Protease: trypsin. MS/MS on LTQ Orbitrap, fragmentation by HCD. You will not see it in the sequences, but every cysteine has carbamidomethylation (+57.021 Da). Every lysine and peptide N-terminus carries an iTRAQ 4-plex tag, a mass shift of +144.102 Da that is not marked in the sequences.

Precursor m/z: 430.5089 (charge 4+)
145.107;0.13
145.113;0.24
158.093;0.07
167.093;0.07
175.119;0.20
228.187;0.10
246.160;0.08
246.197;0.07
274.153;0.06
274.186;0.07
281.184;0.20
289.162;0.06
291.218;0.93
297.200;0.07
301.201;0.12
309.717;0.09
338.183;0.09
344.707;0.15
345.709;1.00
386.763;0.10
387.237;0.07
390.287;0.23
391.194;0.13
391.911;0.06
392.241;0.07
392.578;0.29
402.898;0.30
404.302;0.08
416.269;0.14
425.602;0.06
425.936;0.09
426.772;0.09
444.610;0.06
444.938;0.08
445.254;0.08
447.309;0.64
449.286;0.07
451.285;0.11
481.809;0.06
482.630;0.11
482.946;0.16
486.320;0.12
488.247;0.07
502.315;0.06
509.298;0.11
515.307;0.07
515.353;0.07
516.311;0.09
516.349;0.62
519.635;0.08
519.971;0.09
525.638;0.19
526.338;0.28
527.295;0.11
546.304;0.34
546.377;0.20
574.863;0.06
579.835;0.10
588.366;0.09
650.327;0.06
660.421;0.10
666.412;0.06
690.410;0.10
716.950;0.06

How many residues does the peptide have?
A total of 10 residues.

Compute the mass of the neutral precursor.
1718.006 Da. Working: subtract the proton mass 1.00728 from the m/z, then multiply by 4.

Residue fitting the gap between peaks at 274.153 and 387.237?
It works out to 113.084, which fits leucine or isoleucine (L/I) (residue mass 113.084).

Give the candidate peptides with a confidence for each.
EILKEQENRK - 99%

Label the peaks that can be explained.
{"246.16": "a(1)", "274.15": "b(1)", "274.19": "y(1)-17", "281.18": "y(3)(2+)", "291.22": "y(1)", "345.71": "y(4)(2+)", "386.76": "b(4)(2+)", "387.24": "b(2)", "444.94": "y(8)(3+)", "451.29": "b(5)(2+)", "482.63": "y(9)(3+)", "515.31": "b(6)(2+)", "579.84": "b(7)(2+)", "690.41": "y(4)"}

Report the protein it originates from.
Parkinson disease protein 7 (PARK7, Q99497), residues 90 to 99.

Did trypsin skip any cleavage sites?
Number missed: 2, directly after K4 and R9.

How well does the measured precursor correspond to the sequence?
+0.7 ppm, based on a calculated m/z of 430.5086.